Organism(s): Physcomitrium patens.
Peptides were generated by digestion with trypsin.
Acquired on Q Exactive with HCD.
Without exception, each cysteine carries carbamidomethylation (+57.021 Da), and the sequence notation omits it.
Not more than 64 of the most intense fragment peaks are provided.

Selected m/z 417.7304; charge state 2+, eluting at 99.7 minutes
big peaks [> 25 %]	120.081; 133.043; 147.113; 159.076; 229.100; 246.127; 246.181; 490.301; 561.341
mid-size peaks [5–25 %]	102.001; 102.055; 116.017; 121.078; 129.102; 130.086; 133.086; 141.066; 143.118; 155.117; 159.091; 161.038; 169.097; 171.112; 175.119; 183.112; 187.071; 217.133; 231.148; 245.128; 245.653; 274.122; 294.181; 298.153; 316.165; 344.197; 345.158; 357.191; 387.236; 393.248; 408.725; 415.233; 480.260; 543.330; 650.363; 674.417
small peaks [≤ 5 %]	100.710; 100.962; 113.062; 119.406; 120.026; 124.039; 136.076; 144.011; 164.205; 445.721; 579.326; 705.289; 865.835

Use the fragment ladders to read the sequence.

The 2+ precursor ion, m/z 417.7304, has neutral mass 833.446 Da.

y ladder as read from the C-terminus, with water plus a proton (19.018) as the base:
y1 147.113: +128.095 = K
y2 246.181: +99.068 = V
y3 393.248: +147.067 = F
y4 490.301: +97.053 = P
y5 561.341: +71.040 = A
y6 674.417: +113.076 = L/I
MH+ exceeds the last y ion by 160.04, corresponding to C(+57.02)

b series from the N-terminal end, starting value H+ (1.007):
b2 274.122: +273.115 = possibly C(+57.02) + L/I, or S + W
b3 345.158: +71.036 = A

The peptide matched here is CLAPFVK; its mass is calculated as 833.447 Da. Caveat: nothing in these steps tells L from I.

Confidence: 99%
Marked peaks: 147.113 y(1) | 246.181 y(2) | 393.248 y(3) | 490.301 y(4) | 245.653 y(4)^2 | 561.341 y(5) | 674.417 y(6) | 274.122 b(2) | 345.158 b(3) | 129.102 y(1)-H2O | 130.086 y(1)-NH3 | 133.043 a(1) | 246.127 a(2) | 408.725 p-H2O^2 | 169.097 int AP | 217.133 int PF-CO | 245.128 int PF | 316.165 int APF | 344.197 int PFV | 415.233 int APFV | 120.081 Imm-F